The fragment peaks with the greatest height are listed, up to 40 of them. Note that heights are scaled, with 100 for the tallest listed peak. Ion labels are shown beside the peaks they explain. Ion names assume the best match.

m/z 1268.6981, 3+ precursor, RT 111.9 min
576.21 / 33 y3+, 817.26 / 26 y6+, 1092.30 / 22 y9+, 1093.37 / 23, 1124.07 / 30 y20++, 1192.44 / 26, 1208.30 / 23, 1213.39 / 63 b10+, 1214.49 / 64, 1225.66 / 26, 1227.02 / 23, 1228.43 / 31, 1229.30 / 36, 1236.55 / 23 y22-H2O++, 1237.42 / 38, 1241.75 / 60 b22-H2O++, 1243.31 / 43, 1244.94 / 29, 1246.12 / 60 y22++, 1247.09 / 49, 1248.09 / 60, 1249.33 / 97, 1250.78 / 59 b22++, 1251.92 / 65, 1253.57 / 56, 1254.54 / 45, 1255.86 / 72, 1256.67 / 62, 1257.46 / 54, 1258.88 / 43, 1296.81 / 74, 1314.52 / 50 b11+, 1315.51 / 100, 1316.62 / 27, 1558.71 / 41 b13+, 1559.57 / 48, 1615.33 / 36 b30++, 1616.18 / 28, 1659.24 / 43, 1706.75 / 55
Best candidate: (tmt)-NILVATGSEVTPFPGITIDEDTIVSSTGALSLK(tmt)
Probability: 60%
Close rivals: other 40%
Precursor neutral mass: 3803.072 Da

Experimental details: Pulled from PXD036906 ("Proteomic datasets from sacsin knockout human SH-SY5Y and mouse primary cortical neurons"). The sample under study is from Mus musculus. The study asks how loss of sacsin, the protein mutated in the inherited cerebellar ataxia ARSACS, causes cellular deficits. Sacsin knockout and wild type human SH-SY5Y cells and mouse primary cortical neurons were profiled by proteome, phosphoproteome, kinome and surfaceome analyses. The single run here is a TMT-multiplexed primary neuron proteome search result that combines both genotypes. Digested with trypsin. Note that fragmentation was by CID. Fragment tolerance: 0.5 m/z.